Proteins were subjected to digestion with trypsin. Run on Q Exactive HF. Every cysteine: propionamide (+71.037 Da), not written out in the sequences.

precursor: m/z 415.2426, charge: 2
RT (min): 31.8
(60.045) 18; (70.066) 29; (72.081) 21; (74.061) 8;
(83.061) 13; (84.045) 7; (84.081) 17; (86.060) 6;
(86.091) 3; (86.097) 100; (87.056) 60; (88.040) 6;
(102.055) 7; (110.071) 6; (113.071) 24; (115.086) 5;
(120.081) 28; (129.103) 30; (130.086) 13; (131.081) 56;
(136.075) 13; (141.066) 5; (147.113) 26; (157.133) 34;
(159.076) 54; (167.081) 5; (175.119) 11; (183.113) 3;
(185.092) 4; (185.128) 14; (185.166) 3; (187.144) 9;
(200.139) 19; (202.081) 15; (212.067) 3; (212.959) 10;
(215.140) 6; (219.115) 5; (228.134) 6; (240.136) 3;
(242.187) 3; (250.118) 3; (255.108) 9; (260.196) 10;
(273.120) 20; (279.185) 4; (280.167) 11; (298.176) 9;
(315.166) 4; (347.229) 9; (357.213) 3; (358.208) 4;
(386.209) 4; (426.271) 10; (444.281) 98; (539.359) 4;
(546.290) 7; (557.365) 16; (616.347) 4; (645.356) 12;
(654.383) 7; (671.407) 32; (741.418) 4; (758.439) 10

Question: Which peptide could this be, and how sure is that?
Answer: ASNLPSLK
Confidence: secure, 99%

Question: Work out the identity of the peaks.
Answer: immonium S at 60.045, immonium P at 70.066, immonium K-NH3 at 84.081, immonium L/I at 86.097, immonium N at 87.056, y1-H2O at 129.103, y1-NH3 at 130.086, a2 at 131.081, b2-H2O at 141.066, y1 at 147.113, b2 at 159.076, int(PS-H2O) at 167.081, int(PS) at 185.092, int(NL-CO) at 200.139, int(SN) at 202.081, int(NL) at 228.134, y2-H2O at 242.187, b3-H2O at 255.108, y2 at 260.196, b3 at 273.120, y5 2+ at 279.185, int(LPS-H2O) at 280.167, int(LPS) at 298.176, int(SNL) at 315.166, y3 at 347.229, y4-H2O at 426.271, y4 at 444.281, y5-H2O at 539.359, y5 at 557.365, y6-NH3 at 654.383, y6 at 671.407, y7-NH3 at 741.418, y7 at 758.439